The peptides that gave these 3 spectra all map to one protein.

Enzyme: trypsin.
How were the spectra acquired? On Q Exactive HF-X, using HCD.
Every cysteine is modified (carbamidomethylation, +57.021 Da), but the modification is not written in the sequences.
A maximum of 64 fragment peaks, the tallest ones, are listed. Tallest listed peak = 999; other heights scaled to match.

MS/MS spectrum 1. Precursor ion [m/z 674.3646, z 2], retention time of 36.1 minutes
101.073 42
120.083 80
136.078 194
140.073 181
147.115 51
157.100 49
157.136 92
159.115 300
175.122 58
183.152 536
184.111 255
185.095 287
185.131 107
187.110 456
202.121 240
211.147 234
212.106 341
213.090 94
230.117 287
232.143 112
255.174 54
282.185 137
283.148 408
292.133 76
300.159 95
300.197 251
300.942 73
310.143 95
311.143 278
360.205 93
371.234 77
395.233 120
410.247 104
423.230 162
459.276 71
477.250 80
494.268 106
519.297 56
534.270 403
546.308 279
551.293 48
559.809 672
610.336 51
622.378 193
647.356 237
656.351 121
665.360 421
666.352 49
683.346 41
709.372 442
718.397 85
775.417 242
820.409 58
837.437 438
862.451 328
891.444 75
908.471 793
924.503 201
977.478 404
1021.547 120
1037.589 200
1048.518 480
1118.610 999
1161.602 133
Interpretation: QTPIAQYSVQGR
Confidence in the match: very high
Fragment ions:
101.073 42 a1+
120.083 80 ?
136.078 194 immonium Y
140.073 181 ?
147.115 51 ?
157.100 49 ?
157.136 92 IA-CO internal
159.115 300 ?
175.122 58 y1+
183.152 536 PI-CO internal
184.111 255 ?
185.095 287 ?
185.131 107 IA internal
187.110 456 ?
202.121 240 a2+
211.147 234 PI internal
212.106 341 b2-H2O+
213.090 94 b2-NH3+
230.117 287 b2+
232.143 112 y2+
255.174 54 ?
282.185 137 PIA internal
283.148 408 ?
292.133 76 QY internal
300.159 95 ?
300.197 251 ?
300.942 73 ?
310.143 95 b3-NH3+
311.143 278 ?
360.205 93 y3+
371.234 77 ?
395.233 120 ?
410.247 104 PIAQ internal
423.230 162 b4-NH3+
459.276 71 y4+
477.250 80 ?
494.268 106 b5-NH3+
519.297 56 ?
534.270 403 ?
546.308 279 y5+
551.293 48 y10-NH3++
559.809 672 y10++
610.336 51 y11++
622.378 193 ?
647.356 237 ?
656.351 121 ?
665.360 421 p-H2O++
666.352 49 ?
683.346 41 ?
709.372 442 y6+
718.397 85 ?
775.417 242 ?
820.409 58 y7-NH3+
837.437 438 y7+
862.451 328 ?
891.444 75 y8-NH3+
908.471 793 y8+
924.503 201 ?
977.478 404 ?
1021.547 120 y9+
1037.589 200 ?
1048.518 480 ?
1118.610 999 y10+
1161.602 133 ?
Probable co-eluting peptide: SVIADSGAIGGTGSR [z=2] - 187.110 = b2+, 300.197 = b3+, 371.234 = b4+, 477.250 = y5+, 534.270 = y6+, 647.356 = y7+, 718.397 = y8+, 775.417 = y9+, 862.451 = y10+, 977.478 = y11+, 1048.518 = y12+, 1161.602 = y13+

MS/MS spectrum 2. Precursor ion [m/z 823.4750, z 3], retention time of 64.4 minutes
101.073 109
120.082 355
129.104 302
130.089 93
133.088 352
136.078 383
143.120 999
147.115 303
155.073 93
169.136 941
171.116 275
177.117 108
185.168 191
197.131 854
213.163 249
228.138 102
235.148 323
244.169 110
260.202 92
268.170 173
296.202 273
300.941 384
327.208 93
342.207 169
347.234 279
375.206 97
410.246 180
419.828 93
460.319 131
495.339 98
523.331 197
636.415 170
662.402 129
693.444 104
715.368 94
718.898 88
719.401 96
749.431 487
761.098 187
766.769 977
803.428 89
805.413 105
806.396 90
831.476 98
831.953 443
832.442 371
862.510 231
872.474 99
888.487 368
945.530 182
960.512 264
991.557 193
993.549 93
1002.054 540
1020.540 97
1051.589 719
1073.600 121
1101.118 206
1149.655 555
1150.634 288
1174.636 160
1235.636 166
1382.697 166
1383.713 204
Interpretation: GLPVVNLLGIEKDEEISAMISIK
Confidence in the match: very high
Fragment ions:
101.073 109 ?
120.082 355 ?
129.104 302 y1-H2O+
130.089 93 y1-NH3+
133.088 352 ?
136.078 383 ?
143.120 999 a2+
147.115 303 y1+
155.073 93 ?
169.136 941 ?
171.116 275 b2+
177.117 108 ?
185.168 191 ?
197.131 854 ?
213.163 249 ?
228.138 102 ?
235.148 323 ?
244.169 110 ?
260.202 92 y2+
268.170 173 b3+
296.202 273 PVV internal
300.941 384 ?
327.208 93 VNL internal
342.207 169 ?
347.234 279 y3+
375.206 97 ?
410.246 180 PVVN internal
419.828 93 ?
460.319 131 y4+
495.339 98 ?
523.331 197 PVVNL internal
636.415 170 PVVNLL internal
662.402 129 y6+
693.444 104 b7+
715.368 94 ?
718.898 88 ?
719.401 96 ?
749.431 487 y7+
761.098 187 ?
766.769 977 y21+++
803.428 89 y14++
805.413 105 ?
806.396 90 ?
831.476 98 ?
831.953 443 y15++
832.442 371 ?
862.510 231 y8+
872.474 99 ?
888.487 368 y16++
945.530 182 ?
960.512 264 ?
991.557 193 y9+
993.549 93 y18-NH3++
1002.054 540 y18++
1020.540 97 ?
1051.589 719 y19++
1073.600 121 ?
1101.118 206 y20++
1149.655 555 y21++
1150.634 288 ?
1174.636 160 ?
1235.636 166 y11+
1382.697 166 ?
1383.713 204 ?

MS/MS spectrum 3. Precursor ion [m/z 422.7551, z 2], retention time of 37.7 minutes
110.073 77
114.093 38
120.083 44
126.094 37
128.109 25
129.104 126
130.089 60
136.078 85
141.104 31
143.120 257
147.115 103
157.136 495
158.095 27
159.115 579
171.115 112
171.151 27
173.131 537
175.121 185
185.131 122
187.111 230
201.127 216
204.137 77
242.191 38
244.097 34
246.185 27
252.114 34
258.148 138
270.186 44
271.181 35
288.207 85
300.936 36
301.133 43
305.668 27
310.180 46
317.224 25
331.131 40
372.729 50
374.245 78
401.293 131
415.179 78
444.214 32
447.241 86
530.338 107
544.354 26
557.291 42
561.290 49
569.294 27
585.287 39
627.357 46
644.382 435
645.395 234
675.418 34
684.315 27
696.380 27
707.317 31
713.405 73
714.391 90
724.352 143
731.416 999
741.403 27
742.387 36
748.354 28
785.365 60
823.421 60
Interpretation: ISNELLR
Confidence in the match: very high
Fragment ions:
110.073 77 ?
114.093 38 ?
120.083 44 ?
126.094 37 ?
128.109 25 ?
129.104 126 ?
130.089 60 ?
136.078 85 ?
141.104 31 ?
143.120 257 ?
147.115 103 ?
157.136 495 ?
158.095 27 y1-NH3+
159.115 579 ?
171.115 112 ?
171.151 27 ?
173.131 537 a2+
175.121 185 y1+
185.131 122 ?
187.111 230 ?
201.127 216 b2+
204.137 77 ?
242.191 38 ?
244.097 34 NE internal
246.185 27 ?
252.114 34 ?
258.148 138 ?
270.186 44 ?
271.181 35 y2-NH3+
288.207 85 y2+
300.936 36 ?
301.133 43 ?
305.668 27 ?
310.180 46 ?
317.224 25 ?
331.131 40 SNE internal
372.729 50 ?
374.245 78 ?
401.293 131 y3+
415.179 78 ?
444.214 32 b4+
447.241 86 ?
530.338 107 y4+
544.354 26 ?
557.291 42 ?
561.290 49 ?
569.294 27 ?
585.287 39 ?
627.357 46 y5-NH3+
644.382 435 y5+
645.395 234 ?
675.418 34 ?
684.315 27 ?
696.380 27 ?
707.317 31 ?
713.405 73 y6-H2O+
714.391 90 y6-NH3+
724.352 143 ?
731.416 999 y6+
741.403 27 ?
742.387 36 ?
748.354 28 ?
785.365 60 ?
823.421 60 ?
Probable co-eluting peptide: ALSVAVYNHYK [z=3] - 147.115 = y1+, 185.131 = b2+, 310.180 = y2+, 447.241 = y3+, 561.290 = y4+, 724.352 = y5+, 823.421 = y6+

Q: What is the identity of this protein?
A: DNA gyrase subunit A (gyrA, A0A2X0Q2P5, Brochothrix thermosphacta).

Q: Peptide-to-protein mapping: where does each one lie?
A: ISNELLR (131-137), GLPVVNLLGIEKDEEISAMISIK (583-605), QTPIAQYSVQGR (722-733).

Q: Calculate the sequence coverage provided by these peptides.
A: Coverage by residue: 42 of 847 (5%).